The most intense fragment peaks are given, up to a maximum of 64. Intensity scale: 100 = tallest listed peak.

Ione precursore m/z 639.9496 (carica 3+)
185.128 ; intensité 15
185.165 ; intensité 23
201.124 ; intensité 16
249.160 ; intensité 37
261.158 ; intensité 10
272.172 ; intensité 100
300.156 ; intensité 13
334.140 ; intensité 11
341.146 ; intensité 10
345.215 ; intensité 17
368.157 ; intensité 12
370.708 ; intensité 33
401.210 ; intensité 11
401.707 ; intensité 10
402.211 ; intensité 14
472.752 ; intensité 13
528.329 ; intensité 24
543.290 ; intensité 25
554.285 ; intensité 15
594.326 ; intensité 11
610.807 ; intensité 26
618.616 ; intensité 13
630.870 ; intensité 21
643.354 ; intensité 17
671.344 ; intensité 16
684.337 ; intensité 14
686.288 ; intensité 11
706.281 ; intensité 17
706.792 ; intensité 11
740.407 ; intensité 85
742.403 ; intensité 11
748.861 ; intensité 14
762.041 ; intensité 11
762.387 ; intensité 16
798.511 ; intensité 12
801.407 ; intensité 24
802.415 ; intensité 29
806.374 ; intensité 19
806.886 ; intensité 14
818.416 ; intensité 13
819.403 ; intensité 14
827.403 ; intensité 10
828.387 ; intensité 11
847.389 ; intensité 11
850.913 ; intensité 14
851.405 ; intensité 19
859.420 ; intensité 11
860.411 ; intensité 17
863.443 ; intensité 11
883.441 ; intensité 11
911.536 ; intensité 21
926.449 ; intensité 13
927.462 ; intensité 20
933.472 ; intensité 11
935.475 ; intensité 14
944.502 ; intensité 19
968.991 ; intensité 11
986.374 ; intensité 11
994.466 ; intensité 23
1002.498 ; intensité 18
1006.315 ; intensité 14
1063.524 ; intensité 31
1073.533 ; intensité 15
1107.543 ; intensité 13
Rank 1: M(ox)C(cam)NEFFEGFPDKQPR, 99%
Modified residues: oxidation on M1 and carbamidomethylation on C2
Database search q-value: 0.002
Source protein: Protein S100-A4 (S100A4, P26447)
Position in protein: 85-99
Taxon: Homo sapiens
Observed mass: 1916.827 Da
Specificity: one end was not made by the enzyme
Order not shown by the fragments: M1-N3, G8-F9, K12-Q13, P14-R15
Labelled peaks: 272.172 is y2 | 334.140 is FEG internal | 370.708 is y6 2+ | 472.752 is y8 2+ | 528.329 is y4 | 610.807 is y10 2+ | 618.616 is parent-CH4SO 3+ | 643.354 is y5 | 684.337 is y11 2+ | 740.407 is y6 | 748.861 is y12 2+ | 927.462 is y8-NH3 | 944.502 is y8 | 1073.533 is y9

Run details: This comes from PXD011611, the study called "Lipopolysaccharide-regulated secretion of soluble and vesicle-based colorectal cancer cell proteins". Sample source (organism): Homo sapiens. The sample: health: colorectal cancer. The proteins underwent trypsin digestion. These are HCD spectra acquired on Q Exactive.